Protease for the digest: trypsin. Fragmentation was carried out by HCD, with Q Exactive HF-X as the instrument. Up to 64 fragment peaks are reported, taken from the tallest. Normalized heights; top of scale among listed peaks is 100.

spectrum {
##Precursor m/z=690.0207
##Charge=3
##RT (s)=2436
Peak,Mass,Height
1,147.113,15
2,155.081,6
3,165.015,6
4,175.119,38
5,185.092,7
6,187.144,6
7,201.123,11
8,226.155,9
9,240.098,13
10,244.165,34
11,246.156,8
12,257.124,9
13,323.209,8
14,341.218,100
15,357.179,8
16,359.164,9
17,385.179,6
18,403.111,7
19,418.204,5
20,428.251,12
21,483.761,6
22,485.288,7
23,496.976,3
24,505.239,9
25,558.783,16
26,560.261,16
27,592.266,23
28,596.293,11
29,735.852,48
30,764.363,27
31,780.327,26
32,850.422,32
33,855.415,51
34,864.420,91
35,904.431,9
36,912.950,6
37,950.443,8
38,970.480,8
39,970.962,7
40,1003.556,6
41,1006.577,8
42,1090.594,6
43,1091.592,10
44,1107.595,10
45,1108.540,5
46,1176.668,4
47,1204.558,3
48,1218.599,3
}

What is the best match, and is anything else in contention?
1. SRDSPAVPRYPEDGLSPPK 0.99

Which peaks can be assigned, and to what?
341.218 [y3]; 864.420 [b16 2+]; 855.415 [b16-H2O 2+]; 735.852 [b13 2+]; 244.165 [y2]; 764.363 [b14 2+]; 147.113 [y1]; 428.251 [y4]; 201.123 [int(LS)]; 226.155 [y2-H2O]; 359.164 [b3]; 904.431 [b17-NH3 2+]; 323.209 [y3-H2O]; 357.179 [b7 2+]; 185.092 [int(SP)]; 483.761 [b9 2+]; 912.950 [b17 2+]

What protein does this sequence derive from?
Bromodomain adjacent to zinc finger domain protein 2A (Baz2a, Q91YE5), residues 1752 to 1770.